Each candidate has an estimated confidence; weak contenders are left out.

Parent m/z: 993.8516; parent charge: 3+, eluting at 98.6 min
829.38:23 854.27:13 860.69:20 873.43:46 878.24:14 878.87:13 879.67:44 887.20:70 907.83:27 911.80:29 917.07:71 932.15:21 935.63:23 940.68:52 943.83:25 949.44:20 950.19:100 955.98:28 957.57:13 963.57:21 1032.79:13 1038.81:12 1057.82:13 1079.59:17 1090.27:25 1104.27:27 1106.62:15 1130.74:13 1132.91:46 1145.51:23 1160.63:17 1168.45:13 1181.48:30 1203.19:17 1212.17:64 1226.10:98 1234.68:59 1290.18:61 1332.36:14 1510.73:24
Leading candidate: DALC(+57.02)VVMRC(+57.02)YLEKPRTTIGWKGLVN (60%)
Peak labels:
917.07  b23^3
932.15  y23^3
950.19  b24^3
1104.27  b18^2
1132.91  b19^2
1226.10  b20^2
1510.73  b12

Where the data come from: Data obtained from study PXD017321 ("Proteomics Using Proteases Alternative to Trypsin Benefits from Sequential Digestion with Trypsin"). Taxon: Schizosaccharomyces pombe OY26. Sample conditions: strain: oy26; material: whole cell lysate; extract: in-gel digest with AspN. Proteolytic enzyme: Asp-N. Spectra from LTQ Orbitrap Elite, fragmentation method CID. Fragments were measured at unit resolution, so match them within 0.5 m/z.